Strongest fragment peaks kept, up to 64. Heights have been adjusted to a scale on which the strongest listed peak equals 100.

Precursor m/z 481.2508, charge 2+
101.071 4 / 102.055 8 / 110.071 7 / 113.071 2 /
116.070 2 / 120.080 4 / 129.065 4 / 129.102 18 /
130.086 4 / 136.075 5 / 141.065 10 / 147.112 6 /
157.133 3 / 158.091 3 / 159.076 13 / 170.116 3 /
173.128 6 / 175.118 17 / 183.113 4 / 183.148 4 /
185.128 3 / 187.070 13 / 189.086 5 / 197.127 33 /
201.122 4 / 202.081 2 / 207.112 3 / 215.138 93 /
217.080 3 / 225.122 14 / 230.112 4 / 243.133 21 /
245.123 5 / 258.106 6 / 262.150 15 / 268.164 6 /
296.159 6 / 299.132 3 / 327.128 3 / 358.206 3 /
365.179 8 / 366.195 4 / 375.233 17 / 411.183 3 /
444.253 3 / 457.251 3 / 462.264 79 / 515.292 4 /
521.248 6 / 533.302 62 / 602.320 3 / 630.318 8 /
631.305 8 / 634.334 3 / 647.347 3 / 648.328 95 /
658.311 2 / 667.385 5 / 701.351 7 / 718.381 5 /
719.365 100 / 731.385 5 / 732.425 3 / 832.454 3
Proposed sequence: ELAN(deam)ASLSR - high
Chemical formula: C39H68N12O16; Precursor mass error: -0.6 ppm; Explained intensity: 78%; Bonds covered: 8 of 8; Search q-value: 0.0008; Source protein: Small ribosomal subunit protein uS3 (rpsC, Q9KNZ0); Organism: Vibrio cholerae; Neutral mass: 960.487 Da; Order not shown by the fragments: none
Peak assignments: a1 at 102.055 | internal AS-18 at 141.065 | internal LA-28 at 157.133 | y1-17 at 158.091 | internal AS at 159.076 | internal SL-28 at 173.128 | y1 at 175.118 | internal SL-18 at 183.113 | internal LA at 185.128 | internal AN(deam) at 187.070 | internal SL at 201.122 | a2 at 215.138 | b2-18 at 225.122 | b2 at 243.133 | y2-17 at 245.123 | internal AN(deam)A at 258.106 | y2 at 262.150 | b3-18 at 296.159 | y3-17 at 358.206 | y3 at 375.233 | b4-18 at 411.183 | y4-18 at 444.253 | y4 at 462.264 | y5-18 at 515.292 | y5 at 533.302 | y6-18 at 630.318 | y6-17 at 631.305 | y6 at 648.328 | y7-18 at 701.351 | y7 at 719.365 | y8 at 832.454

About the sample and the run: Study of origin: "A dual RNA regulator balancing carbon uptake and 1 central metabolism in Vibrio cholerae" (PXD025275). The sample was sourced from Vibrio cholerae O1 biovar El Tor str. N16961. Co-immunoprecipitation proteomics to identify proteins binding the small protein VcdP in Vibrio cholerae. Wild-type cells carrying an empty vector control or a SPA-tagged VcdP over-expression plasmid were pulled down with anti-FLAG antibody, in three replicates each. Sample conditions: material: cell lysate immunoprecipitate; genotype: wild type with SPA-tagged vcdP over-expression plasmid; treatment: anti-FLAG pull-down; medium: LB; time: mid-log phase. Protein cleavage by trypsin. Instrument and fragmentation method: Q Exactive Plus, HCD.